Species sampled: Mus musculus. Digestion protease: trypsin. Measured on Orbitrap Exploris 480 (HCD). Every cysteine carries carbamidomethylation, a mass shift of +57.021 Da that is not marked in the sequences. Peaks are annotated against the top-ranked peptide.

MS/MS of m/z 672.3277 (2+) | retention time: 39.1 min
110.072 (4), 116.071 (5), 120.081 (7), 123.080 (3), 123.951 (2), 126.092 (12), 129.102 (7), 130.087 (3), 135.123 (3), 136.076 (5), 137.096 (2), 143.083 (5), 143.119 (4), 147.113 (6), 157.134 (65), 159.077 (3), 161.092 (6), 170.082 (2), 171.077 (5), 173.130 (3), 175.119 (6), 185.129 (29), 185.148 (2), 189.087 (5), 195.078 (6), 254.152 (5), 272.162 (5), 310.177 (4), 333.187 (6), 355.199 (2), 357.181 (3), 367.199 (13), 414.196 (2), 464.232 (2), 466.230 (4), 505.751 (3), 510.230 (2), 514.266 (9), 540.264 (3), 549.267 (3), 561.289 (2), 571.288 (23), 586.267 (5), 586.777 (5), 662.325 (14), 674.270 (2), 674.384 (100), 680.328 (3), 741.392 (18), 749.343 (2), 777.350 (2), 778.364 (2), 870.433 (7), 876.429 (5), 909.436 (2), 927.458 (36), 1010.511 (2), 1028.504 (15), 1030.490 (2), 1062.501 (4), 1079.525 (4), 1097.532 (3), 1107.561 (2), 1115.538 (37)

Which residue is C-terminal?
Lysine, written K.

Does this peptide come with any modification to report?
Yes (malonylation on K7).

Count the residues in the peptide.
Length: 12 residues.

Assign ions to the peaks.
147.113 y1 +K
310.177 y2 +Y
367.199 y3 +G
514.266 y4 +F
571.288 y5 +G
185.129 b2 +AL
272.162 b3 +S
129.102 y1-H2O
130.087 y1-NH3
254.152 b3-H2O
355.199 b4-H2O
157.134 a2
120.081 Imm-F
136.076 Imm-Y

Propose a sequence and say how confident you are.
* ALSTGEK[Malonyl]GFGYK (confidence 0.99)

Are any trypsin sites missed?
The peptide contains none.

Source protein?
Peptidyl-prolyl cis-trans isomerase A (Ppia, P17742), residues 38 to 49.

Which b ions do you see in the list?
b2 and b3.

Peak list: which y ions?
y1, y2, y3, y4 and y5.